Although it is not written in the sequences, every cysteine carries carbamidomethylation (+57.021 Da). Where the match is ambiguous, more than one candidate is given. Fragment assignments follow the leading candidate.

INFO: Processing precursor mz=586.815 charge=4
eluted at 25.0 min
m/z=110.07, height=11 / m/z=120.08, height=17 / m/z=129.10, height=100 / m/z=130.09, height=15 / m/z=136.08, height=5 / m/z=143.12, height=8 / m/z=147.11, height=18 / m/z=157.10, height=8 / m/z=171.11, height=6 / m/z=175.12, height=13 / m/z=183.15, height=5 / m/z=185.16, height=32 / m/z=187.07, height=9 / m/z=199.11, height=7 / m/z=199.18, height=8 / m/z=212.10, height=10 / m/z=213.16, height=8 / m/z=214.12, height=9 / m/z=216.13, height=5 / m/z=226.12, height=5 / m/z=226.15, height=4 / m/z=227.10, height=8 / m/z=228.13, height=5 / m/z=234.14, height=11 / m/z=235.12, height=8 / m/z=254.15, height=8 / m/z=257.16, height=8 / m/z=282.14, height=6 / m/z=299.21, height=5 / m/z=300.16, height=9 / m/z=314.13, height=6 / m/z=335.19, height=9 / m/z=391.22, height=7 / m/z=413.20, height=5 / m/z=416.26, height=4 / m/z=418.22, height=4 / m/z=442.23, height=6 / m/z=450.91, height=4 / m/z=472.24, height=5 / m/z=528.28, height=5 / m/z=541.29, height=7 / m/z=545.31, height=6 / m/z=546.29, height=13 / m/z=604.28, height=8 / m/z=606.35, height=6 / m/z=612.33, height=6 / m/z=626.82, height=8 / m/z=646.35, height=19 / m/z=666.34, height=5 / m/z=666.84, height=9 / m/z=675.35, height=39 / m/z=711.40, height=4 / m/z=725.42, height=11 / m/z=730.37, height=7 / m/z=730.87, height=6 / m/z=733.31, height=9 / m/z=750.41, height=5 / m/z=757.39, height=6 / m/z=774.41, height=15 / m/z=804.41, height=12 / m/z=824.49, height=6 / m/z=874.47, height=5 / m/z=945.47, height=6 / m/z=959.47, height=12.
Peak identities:
y1	147.11
y2	234.14
y3	335.19
y5	546.29
y9	959.47
y11^2	626.82
y11^3	418.22
y12^2	675.35
y17^2	945.47
b1	157.10
b2	214.12
y1-NH3	130.09
y2-H2O	216.13
y5-H2O	528.28
y12-H2O^2	666.34
y12-NH3^2	666.84
y13-H2O^2	730.37
y13-NH3^2	730.87
b7-H2O	750.41
a1	129.10
a3	299.21
int GI-CO	143.12
int GI	171.11
int PT	199.11
int NP	212.10
int QP	226.12
int KP	226.15
int PE	227.10
int VQ	228.13
int PH	235.12
int PTT-H2O	282.14
int PTT	300.16
int PES	314.13
int PHR	391.22
int PESV	413.20
int KPES	442.23
Imm-H	110.07
Top hit: (carb)-LGIKPESVQPHRPTTNPNTSK
Confidence: moderate
Precursor neutral mass: 2343.231 Da

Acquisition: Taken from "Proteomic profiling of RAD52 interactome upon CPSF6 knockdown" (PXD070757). This sample is of Homo sapiens origin. Recorded for this sample: strain: HEK293T; material: cells; genotype: control shRNA; treatment: RAD52-FLAG bait; extract: anti-FLAG immunoprecipitation. Proteins were proteolysed with trypsin. Fragmentation was carried out by HCD, with Q Exactive as the instrument.